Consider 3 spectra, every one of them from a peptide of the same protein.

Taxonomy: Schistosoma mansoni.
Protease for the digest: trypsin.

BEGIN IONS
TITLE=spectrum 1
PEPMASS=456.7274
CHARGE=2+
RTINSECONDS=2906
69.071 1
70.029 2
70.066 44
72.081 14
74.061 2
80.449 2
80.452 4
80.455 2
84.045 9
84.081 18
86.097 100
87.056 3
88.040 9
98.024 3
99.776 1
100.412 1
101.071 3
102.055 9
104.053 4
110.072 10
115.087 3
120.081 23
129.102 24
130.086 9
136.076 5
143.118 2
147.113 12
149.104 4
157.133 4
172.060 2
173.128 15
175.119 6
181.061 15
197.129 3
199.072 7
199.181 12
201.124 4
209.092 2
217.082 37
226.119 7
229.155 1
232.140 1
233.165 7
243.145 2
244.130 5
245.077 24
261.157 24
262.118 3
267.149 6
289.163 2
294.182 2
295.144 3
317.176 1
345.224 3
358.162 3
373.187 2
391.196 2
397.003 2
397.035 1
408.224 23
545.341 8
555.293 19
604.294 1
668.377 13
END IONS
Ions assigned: y1+ +K at 147.113, y2+ +N at 261.157, y3+ +F at 408.224, y4+ +F at 555.293, y5+ +L at 668.377, b2+ +DE at 245.077, b3+ +L at 358.162, y1-H2O+ at 129.102, y1-NH3+ at 130.086, y2-H2O+ at 243.145, y2-NH3+ at 244.130, y3-NH3+ at 391.196, a1+ at 88.040, a2+ at 217.082, int. FN at 262.118, int. FF-CO at 267.149, int. FF at 295.144, imm E-H2O at 84.045, imm K-NH3 at 84.081, imm L/I at 86.097, imm N at 87.056, imm E at 102.055, imm F at 120.081
Interpretation: DELFFNK
Match probability: 99%

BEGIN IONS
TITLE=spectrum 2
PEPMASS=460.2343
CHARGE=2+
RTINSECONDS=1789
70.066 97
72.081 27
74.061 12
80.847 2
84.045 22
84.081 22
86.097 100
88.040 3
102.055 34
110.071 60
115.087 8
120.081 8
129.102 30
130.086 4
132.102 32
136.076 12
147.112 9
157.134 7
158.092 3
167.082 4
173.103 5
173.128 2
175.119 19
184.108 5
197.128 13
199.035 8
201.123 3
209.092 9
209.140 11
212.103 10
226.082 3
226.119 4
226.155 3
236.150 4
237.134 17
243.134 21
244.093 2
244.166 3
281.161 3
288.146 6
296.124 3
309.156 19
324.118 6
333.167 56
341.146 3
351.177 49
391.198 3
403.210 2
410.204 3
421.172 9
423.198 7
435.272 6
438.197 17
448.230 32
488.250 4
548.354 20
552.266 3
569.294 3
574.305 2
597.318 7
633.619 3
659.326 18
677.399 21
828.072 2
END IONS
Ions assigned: y1+ +L at 132.102, y5+ at 569.294, b2+ +HV at 237.134, b3+ +N at 351.177, b4+ +P at 448.230, b6+ +PN at 659.326, y2-H2O+ at 243.134, y5-NH3+ at 552.266, b3-H2O+ at 333.167, a2+ at 209.140, int. NP-CO at 184.108, int. NP at 212.103, int. NE-H2O at 226.082, int. NE at 244.093, int. NPP at 309.156, int. PNE at 341.146, int. NPPN at 423.198, int. PPNE at 438.197, imm P at 70.066, imm V at 72.081, imm E-H2O at 84.045, imm L/I at 86.097, imm E at 102.055, imm H at 110.071
Interpretation: HVNPPNEL
Match probability: 98%

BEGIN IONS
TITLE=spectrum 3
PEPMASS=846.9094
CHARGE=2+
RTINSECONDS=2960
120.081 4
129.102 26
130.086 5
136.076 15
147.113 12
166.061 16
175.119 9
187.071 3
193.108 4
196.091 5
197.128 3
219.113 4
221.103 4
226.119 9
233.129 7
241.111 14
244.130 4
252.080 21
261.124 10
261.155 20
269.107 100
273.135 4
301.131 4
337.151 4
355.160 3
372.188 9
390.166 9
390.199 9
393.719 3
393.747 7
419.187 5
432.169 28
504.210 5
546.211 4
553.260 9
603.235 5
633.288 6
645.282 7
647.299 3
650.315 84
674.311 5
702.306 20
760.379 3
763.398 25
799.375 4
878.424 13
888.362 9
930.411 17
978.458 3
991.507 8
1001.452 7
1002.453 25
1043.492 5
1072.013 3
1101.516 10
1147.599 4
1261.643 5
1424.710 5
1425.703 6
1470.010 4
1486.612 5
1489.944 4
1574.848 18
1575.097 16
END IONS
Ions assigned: y1+ +K at 147.113, y2+ +N at 261.155, y3+ +E at 390.199, y4+ +Y at 553.260, y5+ +P at 650.315, y6+ +L at 763.398, y7+ +D at 878.424, y8+ +L at 991.507, y10+ +GV at 1147.599, y11+ +N at 1261.643, y12+ +Y at 1424.710, b2+ +MH at 269.107, b3+ +Y at 432.169, b4+ +N at 546.211, b5+ +G at 603.235, b6+ +V at 702.306, b8+ +LD at 930.411, b9+ +L at 1043.492, y1-H2O+ at 129.102, y1-NH3+ at 130.086, y2-NH3+ at 244.130, y3-H2O+ at 372.188, y5-NH3+ at 633.288, a2+ at 241.111, a6+ at 674.311, int. PY-CO at 233.129, int. PY at 261.124, int. HY-CO at 273.135, int. HY at 301.131, int. PYE at 390.166, int. PYEN at 504.210, imm Y at 136.076, y12+ 13C at 1425.703
Interpretation: MHYNGVLDLPYENK
Match probability: 99%

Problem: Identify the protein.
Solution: Conserved plasma membrane protein (A0A5K4F9X3).

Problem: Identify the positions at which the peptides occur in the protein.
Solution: DELFFNK (81-87), MHYNGVLDLPYENK (106-119), HVNPPNEL (120-127).

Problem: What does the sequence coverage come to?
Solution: Residue count: 29 covered of 127 total (23%).